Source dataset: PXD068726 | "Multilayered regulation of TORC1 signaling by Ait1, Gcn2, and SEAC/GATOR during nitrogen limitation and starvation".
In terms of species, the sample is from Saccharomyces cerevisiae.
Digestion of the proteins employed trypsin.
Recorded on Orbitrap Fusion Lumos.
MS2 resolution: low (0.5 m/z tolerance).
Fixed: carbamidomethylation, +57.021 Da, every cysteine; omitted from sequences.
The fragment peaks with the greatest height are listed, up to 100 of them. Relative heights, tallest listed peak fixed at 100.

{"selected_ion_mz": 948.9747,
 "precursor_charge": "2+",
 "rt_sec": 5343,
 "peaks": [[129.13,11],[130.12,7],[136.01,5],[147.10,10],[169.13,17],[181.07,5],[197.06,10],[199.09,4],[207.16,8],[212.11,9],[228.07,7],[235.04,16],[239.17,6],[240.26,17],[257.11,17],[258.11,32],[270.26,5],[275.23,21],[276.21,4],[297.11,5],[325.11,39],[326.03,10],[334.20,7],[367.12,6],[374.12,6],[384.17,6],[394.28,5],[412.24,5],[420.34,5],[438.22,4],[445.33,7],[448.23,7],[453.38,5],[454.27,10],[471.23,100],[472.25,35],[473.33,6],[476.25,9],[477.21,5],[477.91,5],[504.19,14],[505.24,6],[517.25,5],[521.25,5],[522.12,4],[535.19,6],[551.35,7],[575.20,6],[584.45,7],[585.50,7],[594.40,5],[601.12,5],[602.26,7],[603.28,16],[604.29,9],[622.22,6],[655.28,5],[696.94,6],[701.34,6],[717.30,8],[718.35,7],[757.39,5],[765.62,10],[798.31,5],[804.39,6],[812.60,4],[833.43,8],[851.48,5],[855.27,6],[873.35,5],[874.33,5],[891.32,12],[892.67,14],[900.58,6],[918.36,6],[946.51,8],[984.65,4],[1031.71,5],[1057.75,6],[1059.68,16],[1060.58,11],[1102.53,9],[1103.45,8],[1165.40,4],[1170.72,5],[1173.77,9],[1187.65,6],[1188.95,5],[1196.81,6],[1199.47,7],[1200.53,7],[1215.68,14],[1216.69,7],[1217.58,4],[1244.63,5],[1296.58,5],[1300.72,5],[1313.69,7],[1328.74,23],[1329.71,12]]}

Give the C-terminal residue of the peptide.
K (lysine).

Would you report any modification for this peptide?
Yes, the peptide is modified: phosphorylation on S1.

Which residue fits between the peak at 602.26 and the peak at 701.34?
With a residue mass of 99.07, valine (V) matches the gap of 99.08.

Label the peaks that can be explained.
147.10 [y1 +K], 275.23 [y2 +Q], 374.12 [y3 +V], 471.23 [y4 +P], 584.45 [y5 +I], 765.62 [y14(2+)], 239.17 [b2 +S[Phospho]A], 602.26 [b5 +EPH], 701.34 [b6 +V], 1200.53 [b11], 1313.69 [b12 +L], 129.13 [y1-H2O], 257.11 [y2-H2O], 258.11 [y2-NH3], 454.27 [y4-NH3], 270.26 [b3-H3PO4], 367.12 [b4-H3PO4], 504.19 [b5-H3PO4], 603.28 [b6-H3PO4], 717.30 [b7-H3PO4], 798.31 [b7-NH3], 804.39 [b8-H3PO4], 891.32 [b9-H3PO4], 1102.53 [b11-H3PO4], 1215.68 [b12-H3PO4], 1296.58 [b12-NH3], 1328.74 [b13-H3PO4], 472.25 [y4+i], 505.24 [b5-H3PO4+i], 1103.45 [b11-H3PO4+i], 1216.69 [b12-H3PO4+i], 1329.71 [b13-H3PO4+i]

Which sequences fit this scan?
1. S[Phospho]AEPHVNSSPNLIPVQK | 85%
2. SAEPHVNSS[Phospho]PNLIPVQK | 10%

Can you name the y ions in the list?
y1, y2, y3, y4, y5 and y14.